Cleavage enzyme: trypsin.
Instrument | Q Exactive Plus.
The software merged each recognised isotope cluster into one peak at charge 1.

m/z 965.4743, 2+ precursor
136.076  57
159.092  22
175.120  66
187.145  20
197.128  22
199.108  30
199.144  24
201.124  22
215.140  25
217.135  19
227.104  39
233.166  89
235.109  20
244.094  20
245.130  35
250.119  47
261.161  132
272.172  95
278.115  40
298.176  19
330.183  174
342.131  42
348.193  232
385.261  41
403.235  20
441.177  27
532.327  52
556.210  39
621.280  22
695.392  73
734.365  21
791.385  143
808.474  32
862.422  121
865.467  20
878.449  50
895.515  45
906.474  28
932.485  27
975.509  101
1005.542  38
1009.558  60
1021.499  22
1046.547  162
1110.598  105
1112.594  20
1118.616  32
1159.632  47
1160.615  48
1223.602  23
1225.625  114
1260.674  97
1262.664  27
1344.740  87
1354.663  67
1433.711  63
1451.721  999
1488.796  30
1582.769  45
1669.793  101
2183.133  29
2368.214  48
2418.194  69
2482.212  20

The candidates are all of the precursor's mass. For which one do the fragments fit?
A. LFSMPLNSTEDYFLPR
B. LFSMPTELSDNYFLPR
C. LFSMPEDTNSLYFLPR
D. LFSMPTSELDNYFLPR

C.

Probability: 0.99
Identified fragments: 1451.721 [y12], 348.193 [b3], 330.183 [b3-H2O], 261.161 [b2], 1225.625 [y10], 1110.598 [y9], 1669.793 [y14], 272.172 [y2], 233.166 [a2], 695.392 [y5], 1354.663 [y11], 175.120 [y1], 1433.711 [y12-H2O], 1009.558 [y8], 136.076 [Y immonium], 532.327 [y4], 1582.769 [y13], 895.515 [y7], 342.131 [int. PED], 385.261 [y3], 227.104 [int. PE], 808.474 [y6], 199.108 [int. PE-CO], 201.124 [int. SL], 235.109 [int. FS]